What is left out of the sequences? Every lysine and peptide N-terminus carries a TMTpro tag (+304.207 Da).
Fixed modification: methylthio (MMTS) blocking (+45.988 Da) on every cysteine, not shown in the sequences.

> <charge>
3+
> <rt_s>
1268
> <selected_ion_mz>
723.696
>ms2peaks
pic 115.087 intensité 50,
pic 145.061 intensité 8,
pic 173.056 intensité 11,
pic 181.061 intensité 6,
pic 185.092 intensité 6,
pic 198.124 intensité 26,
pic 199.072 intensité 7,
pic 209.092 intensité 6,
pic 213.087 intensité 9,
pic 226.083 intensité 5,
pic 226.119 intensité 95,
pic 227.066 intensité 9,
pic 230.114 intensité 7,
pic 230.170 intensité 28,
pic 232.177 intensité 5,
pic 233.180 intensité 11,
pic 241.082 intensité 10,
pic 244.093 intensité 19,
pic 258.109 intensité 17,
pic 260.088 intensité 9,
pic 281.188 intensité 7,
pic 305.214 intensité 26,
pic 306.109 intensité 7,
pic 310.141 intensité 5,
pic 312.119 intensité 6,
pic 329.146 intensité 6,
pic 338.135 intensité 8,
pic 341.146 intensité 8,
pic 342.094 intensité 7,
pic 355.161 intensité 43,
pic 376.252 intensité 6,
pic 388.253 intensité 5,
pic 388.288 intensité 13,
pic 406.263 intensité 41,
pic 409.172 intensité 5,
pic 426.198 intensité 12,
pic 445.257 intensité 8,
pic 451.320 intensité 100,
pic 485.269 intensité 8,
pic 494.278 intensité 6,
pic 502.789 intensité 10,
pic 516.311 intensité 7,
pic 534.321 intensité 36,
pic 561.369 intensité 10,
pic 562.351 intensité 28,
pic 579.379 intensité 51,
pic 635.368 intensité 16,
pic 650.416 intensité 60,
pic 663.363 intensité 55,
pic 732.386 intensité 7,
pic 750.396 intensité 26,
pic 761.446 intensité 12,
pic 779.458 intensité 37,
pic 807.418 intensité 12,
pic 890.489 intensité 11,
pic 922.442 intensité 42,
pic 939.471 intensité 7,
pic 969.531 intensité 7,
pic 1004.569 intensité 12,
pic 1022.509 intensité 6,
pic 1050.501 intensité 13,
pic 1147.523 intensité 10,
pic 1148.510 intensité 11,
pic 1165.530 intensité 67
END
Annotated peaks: 451.320 is y1 +K | 579.379 is y2 +Q | 650.416 is y3 +A | 779.458 is y4 +E | 1004.569 is y6 +PQ | 502.789 is y6²⁺ | 406.263 is b1 +T | 534.321 is b2 +Q | 663.363 is b3 +E | 750.396 is b4 +S | 807.418 is b5 +G | 922.442 is b6 +D | 1050.501 is b7 +Q | 1165.530 is b8 +D | 561.369 is y2-H2O | 562.351 is y2-NH3 | 761.446 is y4-H2O | 890.489 is y5-NH3 | 445.257 is y5-H2O²⁺ | 494.278 is y6-NH3²⁺ | 516.311 is b2-H2O | 732.386 is b4-H2O | 1147.523 is b8-H2O | 1148.510 is b8-NH3 | 635.368 is a3 | 1022.509 is a7 | 145.061 is int SG | 173.056 is int GD | 185.092 is int DP-CO | 198.124 is int PQ-CO | 213.087 is int DP | 226.119 is int PQ | 230.114 is int QE-CO | 244.093 is int DQ | 258.109 is int QE | 260.088 is int SGD | 329.146 is int QEA | 341.146 is int QDP | 355.161 is int PQE | 426.198 is int PQEA | 305.214 is intact tag
Rank 1: TQESGDQDPQEAQK (almost certain)
Modified residues: only the fixed ones | Elemental formula: C77[13C]14H147N21[15N]4O35 | Theoretical neutral mass: 2168.0843 Da | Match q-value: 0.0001 | Residues whose order the peaks leave open: P9-Q10

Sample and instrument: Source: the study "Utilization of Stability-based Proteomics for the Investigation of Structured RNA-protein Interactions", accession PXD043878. Species: Homo sapiens. Recorded for this sample: strain: LNCaP; material: nuclear lysate. The enzyme used for digestion was trypsin. Acquired on Orbitrap Exploris 480 with HCD.